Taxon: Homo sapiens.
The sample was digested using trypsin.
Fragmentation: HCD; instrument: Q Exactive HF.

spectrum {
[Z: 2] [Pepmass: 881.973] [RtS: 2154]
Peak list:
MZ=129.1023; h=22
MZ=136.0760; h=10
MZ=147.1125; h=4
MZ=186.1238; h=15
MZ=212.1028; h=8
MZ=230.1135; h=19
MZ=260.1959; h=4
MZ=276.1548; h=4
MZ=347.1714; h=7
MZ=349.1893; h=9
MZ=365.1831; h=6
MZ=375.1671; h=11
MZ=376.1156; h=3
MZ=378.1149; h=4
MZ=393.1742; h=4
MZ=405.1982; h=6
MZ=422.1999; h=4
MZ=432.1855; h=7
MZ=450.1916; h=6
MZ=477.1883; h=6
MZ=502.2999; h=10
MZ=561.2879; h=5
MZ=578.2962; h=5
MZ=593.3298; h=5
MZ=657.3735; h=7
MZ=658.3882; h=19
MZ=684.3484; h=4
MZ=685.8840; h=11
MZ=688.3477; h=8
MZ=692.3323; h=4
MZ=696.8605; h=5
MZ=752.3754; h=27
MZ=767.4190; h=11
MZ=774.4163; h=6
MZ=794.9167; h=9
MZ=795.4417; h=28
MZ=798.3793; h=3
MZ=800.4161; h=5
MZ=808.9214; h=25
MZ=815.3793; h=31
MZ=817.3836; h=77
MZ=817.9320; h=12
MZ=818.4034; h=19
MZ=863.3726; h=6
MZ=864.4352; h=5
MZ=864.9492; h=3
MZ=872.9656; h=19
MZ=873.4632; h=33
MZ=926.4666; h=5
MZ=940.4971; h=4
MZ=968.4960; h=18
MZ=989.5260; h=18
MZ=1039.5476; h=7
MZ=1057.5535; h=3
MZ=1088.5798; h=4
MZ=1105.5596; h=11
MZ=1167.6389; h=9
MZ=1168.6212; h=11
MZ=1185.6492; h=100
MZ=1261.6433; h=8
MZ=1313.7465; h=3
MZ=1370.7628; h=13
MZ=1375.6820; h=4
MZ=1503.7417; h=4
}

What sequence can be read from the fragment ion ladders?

The neutral mass calculated from the precursor m/z 881.973 and charge 2+ is 1761.931 Da.

Start at 19.018 (water plus a proton) and follow the y series from the C-terminus:
y1 147.1125: +128.0947 = K
y2 260.1959: +113.0834 = L/I
y4 502.2999: +242.1040 = possibly N + Q
y ion 658.3882: +156.0883 = possibly R, or G + V
y ion 795.4417: +137.0535 = H
y ion 989.5260: +194.0843 = H(+57.02)
y ion 1088.5798: +99.0538 = V
y ion 1185.6492: +97.0694 = P
y ion 1313.7465: +128.0973 = K
y ion 1370.7628: +57.0163 = G
Step from the last y ion to MH+: 392.18 = an unread stretch

For the b series, read from the N-terminus and start from a proton (1.007):
b ion 230.1135: +229.1062 = possibly Q + T
b ion 393.1742: +163.0607 = Y
b ion 450.1916: +57.0174 = G
b ion 578.2962: +128.1046 = K
b ion 774.4163: +196.1201 = possibly P + V
b ion 968.4960: +194.0797 = H(+57.02)
b ion 1105.5596: +137.0636 = H
b ion 1261.6433: +156.0837 = possibly R, or G + V
b ion 1375.6820: +114.0387 = N
b ion 1503.7417: +128.0597 = Q
End of the b ladder to MH+ - H2O: 241.19 = possibly K + L/I

Combined: <gap 229.1062>YGKPVH[Carbamidomethyl]H<gap 156.0837>NQLK. These steps give only the mass of each gap. Leu and Ile weigh the same, so both are written L.

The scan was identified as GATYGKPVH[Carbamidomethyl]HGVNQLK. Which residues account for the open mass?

229.1062: GAT, 229.106 by calculation
156.0837: GV, 156.090 by calculation
Its calculated mass is 1761.927 Da, and the precursor gives 1761.931.

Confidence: 90%
Fragment matches:
mz,ion
1185.65,y10+
873.46,precursor-NH3++
795.44,y7+
752.38,b14++
808.92,b15++
129.10,y1-H2O+
658.39,y6+
872.97,precursor-H2O++
230.11,b3+
968.50,b9+
989.53,y8+
186.12,GK internal
1370.76,y12+
817.93,y14++
1105.56,b10+
685.88,y12++
767.42,y13++
375.17,b4-H2O+
1168.62,y10-NH3+
136.08,imm. Y
502.30,y4+
349.19,YGK internal
212.10,b3-H2O+
1261.64,b12+
688.35,b13++
432.19,b5-H2O+
657.37,y11++
774.42,b8+
450.19,b5+
365.18,a4+
593.33,y10++
578.30,b6+
800.42,b15-NH3++
260.20,y2+
422.20,a5+
1375.68,b13+
1088.58,y9+
1503.74,b14+
940.50,a9+
393.17,b4+
147.11,y1+
1313.75,y11+